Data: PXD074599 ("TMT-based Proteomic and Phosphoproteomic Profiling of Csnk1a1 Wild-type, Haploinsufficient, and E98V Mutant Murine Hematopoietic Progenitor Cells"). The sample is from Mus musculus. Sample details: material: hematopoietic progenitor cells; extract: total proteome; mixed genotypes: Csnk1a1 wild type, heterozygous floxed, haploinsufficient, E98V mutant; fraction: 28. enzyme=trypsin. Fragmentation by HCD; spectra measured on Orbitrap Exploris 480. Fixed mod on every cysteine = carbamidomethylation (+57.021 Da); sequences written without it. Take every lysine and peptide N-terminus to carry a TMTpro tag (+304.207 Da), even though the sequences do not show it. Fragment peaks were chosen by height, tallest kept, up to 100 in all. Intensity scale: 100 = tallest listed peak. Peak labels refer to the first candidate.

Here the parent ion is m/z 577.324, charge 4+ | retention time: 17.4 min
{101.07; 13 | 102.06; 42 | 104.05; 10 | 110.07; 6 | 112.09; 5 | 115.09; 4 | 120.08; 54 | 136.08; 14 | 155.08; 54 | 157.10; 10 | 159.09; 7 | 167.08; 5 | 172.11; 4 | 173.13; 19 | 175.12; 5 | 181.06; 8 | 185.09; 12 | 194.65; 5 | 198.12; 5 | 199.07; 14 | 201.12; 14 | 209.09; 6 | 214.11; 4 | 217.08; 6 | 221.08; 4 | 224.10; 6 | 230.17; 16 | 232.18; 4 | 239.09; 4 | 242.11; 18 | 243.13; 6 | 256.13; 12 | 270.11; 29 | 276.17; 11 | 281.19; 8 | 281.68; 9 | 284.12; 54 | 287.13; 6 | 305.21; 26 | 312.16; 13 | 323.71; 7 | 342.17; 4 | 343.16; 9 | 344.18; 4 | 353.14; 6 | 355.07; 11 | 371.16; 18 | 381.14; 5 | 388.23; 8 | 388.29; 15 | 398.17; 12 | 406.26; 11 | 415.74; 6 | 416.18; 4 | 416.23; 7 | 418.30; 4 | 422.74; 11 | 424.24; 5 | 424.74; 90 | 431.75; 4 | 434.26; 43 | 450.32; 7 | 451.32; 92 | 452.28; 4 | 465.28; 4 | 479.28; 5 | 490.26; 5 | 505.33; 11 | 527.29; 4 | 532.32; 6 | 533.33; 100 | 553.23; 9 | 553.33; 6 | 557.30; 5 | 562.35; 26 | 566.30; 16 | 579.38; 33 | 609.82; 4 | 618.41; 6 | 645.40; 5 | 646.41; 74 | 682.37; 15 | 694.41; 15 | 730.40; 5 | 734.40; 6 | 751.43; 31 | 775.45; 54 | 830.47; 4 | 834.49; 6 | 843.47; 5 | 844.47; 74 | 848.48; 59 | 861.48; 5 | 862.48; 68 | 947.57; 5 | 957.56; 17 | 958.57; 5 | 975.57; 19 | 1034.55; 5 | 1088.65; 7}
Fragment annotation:
Imm-Q 101.07
Imm-E 102.06
int(PG) 155.08
int(SP-CO) 157.10
int(SP-H2O) 167.08
int(SI-CO) 173.13
int(SP) 185.09
int(ES-H2O) 199.07
int(SI) 201.12
int(ES) 217.08
int(SPG-H2O) 224.10
int(SPG) 242.11
int(LE) 243.13
int(PGD) 270.11
y2-NH3 2+ 281.68
int(PGE) 284.12
whole tag 305.21
int(SPGE) 371.16
int(PGDQ) 398.17
a1 406.26
y5-H2O 2+ 415.74
y5-NH3 2+ 416.23
y5 2+ 424.74
b1 434.26
y1 451.32
a2 505.33
b2 533.33
int(PGEPGD) 553.23
y8-H2O 2+ 557.30
y2-NH3 562.35
y8 2+ 566.30
y2 579.38
y9 2+ 609.82
a3 618.41
b3 646.41
y3 694.41
y4-NH3 734.40
y4 751.43
b4 775.45
y5-H2O 830.47
a5 834.49
b5-H2O 844.47
y5 848.48
b5 862.48
a6 947.57
b6-H2O 957.56
b6 975.57
y7 1034.55
b7 1088.65
Proposed peptide: EVLESILSPGEPGDQK, 0.99
PTMs: only the fixed ones | Elemental formula: C89[13C]14H170N20[15N]4O34 | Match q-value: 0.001 | Species: Mus musculus | Measured neutral mass: 2305.267 Da